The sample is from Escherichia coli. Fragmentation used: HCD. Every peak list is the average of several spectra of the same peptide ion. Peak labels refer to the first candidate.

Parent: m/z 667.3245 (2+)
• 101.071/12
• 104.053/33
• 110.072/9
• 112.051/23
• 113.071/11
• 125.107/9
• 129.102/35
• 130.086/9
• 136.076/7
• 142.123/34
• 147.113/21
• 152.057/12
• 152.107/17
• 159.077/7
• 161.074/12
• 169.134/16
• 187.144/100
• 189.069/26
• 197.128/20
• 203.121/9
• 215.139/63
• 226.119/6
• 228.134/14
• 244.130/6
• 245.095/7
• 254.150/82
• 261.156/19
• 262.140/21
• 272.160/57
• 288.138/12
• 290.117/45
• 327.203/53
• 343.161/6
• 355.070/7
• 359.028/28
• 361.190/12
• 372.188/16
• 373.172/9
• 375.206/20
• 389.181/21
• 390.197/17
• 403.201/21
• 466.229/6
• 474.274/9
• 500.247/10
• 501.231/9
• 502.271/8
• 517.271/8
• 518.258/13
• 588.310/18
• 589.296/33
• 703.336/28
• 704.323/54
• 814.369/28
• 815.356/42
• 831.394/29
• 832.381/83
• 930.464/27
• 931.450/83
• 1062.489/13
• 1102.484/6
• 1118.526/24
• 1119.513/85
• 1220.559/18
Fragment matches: 147.113 y1 +K; 262.140 y2 +N[Deamidated]; 390.197 y3 +Q; 518.258 y4 +Q; 589.296 y5 +A; 704.323 y6 +D; 832.381 y7 +Q; 931.450 y8 +V; 466.229 y8 2+; 1062.489 y9 +M; 1119.513 y10 +G; 1220.559 y11 +T; 215.139 b2 +LT; 272.160 b3 +G; 403.201 b4 +M; 502.271 b5 +V; 129.102 y1-H2O; 130.086 y1-NH3; 244.130 y2-H2O; 372.188 y3-H2O; 373.172 y3-NH3; 500.247 y4-H2O; 501.231 y4-NH3; 814.369 y7-H2O; 815.356 y7-NH3; 1102.484 y10-NH3; 197.128 b2-H2O; 254.150 b3-H2O; 187.144 a2; 375.206 a4; 474.274 a5; 159.077 int. TG; 161.074 int. GM-CO; 189.069 int. GM; 228.134 int. VQ; 288.138 int. GMV; 290.117 int. TGM; 343.161 int. VQD; 389.181 int. TGMV; 101.071 immonium Q; 104.053 immonium M
Top hit: LTGMVQDAQQN[Deamidated]K [very strong]
PTMs: deamidation on N11
Chemical formula: C54H92N16O21S
Theoretical neutral mass: 1332.6344 Da
Matched intensity: 74%
Species: Escherichia coli
Residues whose order the peaks leave open: none